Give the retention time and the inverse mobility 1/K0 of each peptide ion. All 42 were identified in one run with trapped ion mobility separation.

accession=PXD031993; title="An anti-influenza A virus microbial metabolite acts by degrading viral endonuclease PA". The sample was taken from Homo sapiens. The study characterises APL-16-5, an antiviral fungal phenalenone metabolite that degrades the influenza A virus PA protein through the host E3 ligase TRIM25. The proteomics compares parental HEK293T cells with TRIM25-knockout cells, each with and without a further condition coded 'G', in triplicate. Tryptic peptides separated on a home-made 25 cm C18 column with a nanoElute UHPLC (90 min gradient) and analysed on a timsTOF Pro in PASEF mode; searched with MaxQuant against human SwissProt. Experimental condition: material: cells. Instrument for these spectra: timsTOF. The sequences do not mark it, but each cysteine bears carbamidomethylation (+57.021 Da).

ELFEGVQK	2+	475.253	27.4	0.821
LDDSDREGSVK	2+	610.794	7.0	0.925
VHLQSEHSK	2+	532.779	5.5	0.877
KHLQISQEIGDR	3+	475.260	13.8	0.782
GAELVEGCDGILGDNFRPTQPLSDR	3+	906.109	58.8	1.022
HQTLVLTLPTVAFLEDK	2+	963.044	79.8	1.217
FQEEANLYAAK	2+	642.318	26.3	0.978
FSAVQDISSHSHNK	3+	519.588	13.5	0.815
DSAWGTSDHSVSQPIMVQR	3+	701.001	38.5	0.880
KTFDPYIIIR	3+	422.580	49.6	0.770
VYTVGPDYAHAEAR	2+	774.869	22.7	1.062
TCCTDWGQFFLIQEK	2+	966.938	76.9	1.148
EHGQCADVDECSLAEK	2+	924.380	13.8	1.125
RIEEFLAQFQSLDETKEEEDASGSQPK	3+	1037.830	60.2	1.079
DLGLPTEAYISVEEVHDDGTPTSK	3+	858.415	63.6	1.044
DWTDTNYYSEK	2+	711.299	34.0	0.994
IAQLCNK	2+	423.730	9.6	0.775
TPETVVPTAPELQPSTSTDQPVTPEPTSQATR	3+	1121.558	51.4	1.174
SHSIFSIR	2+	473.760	29.1	0.858
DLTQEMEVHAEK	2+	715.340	28.5	1.019
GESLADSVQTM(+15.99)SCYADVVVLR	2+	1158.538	61.8	1.272
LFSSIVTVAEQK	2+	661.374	52.8	0.975
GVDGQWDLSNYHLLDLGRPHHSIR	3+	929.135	54.4	1.041
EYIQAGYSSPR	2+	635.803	21.3	0.954
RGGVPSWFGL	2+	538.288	71.5	0.855
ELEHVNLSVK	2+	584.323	25.6	0.949
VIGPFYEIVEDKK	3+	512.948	54.8	0.839
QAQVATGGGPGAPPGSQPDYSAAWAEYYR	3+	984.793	56.1	1.076
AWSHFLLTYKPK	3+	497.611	43.0	0.792
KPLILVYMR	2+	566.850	47.6	0.942
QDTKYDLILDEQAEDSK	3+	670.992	38.6	0.921
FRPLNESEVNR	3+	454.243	17.8	0.768
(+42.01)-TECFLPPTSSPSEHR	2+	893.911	44.2	1.115
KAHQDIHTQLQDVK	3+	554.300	8.6	0.863
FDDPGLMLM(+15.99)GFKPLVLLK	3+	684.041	84.2	1.007
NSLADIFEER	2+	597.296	57.9	0.915
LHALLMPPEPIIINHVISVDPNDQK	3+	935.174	74.2	1.020
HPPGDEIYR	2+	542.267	10.8	0.875
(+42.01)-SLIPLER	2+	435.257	43.4	0.815
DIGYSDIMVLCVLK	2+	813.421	84.0	1.086
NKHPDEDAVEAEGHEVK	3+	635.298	7.7	0.893
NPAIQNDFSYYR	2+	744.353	40.4	1.026